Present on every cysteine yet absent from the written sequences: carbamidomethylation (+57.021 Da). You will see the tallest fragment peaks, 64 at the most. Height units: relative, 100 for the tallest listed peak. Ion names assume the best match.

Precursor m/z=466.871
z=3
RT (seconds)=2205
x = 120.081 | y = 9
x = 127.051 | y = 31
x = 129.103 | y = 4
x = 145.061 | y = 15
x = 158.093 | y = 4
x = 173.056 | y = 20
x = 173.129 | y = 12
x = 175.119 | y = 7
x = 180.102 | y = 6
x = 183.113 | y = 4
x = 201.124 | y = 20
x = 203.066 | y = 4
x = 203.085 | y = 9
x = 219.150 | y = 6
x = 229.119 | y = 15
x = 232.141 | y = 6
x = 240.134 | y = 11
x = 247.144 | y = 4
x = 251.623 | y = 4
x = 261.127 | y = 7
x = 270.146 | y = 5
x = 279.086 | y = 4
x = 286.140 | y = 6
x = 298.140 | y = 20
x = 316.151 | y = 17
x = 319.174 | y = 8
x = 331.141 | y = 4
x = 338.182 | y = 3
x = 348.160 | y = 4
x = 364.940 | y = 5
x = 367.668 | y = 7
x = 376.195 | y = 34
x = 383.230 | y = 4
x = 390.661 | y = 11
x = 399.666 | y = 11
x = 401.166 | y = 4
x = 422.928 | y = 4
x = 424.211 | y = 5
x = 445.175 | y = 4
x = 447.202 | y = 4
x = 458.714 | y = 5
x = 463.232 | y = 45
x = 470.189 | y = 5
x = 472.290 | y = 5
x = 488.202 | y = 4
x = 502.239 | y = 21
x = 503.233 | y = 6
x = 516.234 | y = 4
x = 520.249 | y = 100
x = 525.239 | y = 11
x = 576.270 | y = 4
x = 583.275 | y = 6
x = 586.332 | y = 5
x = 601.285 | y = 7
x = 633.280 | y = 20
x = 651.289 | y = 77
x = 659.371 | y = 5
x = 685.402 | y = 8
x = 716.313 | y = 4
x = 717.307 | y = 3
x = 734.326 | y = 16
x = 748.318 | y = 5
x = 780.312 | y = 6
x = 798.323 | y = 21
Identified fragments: [(175.119, "y_1 +R"), (232.141, "y_2 +G"), (319.174, "y_3 +S"), (376.195, "y_4 +G"), (463.232, "y_5 +S"), (520.249, "y_6 +G"), (651.289, "y_7 +M"), (798.323, "y_8 +M(ox)"), (399.666, "y_8^2"), (173.056, "b_2 +GD"), (286.140, "b_3 +L"), (401.166, "b_4 +D"), (488.202, "b_5 +S"), (601.285, "b_6 +L"), (748.318, "b_7 +M(ox)"), (158.093, "y_1-NH3"), (502.239, "y_6-H2O"), (251.623, "y_6-H2O^2"), (633.280, "y_7-H2O"), (734.326, "y_8-CH4SO"), (780.312, "y_8-H2O"), (367.668, "y_8-CH4SO^2"), (390.661, "y_8-H2O^2"), (447.202, "y_9-H2O^2"), (470.189, "b_5-H2O"), (583.275, "b_6-H2O"), (145.061, "a_2"), (173.129, "internal SL-CO"), (183.113, "internal SL-H2O"), (201.124, "internal SL"), (203.066, "internal DS"), (229.119, "internal DL"), (261.127, "internal LM(ox)"), (279.086, "internal M(ox)M"), (298.140, "internal LDS-H2O"), (316.151, "internal LDS"), (348.160, "internal SLM(ox)")]
Top hit: GDLDSLM(ox)MGSGSGR
Certainty: firm
PTMs: oxidation on M7
Monoisotopic mass: 1397.5915 Da
Protein's organism: Homo sapiens
Neutral mass: 1397.591 Da
Residues whose order the peaks leave open: G1-D2

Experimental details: In terms of species, the sample is from Homo sapiens. Digestion protease: trypsin. The technique used to fragment the peptides was HCD.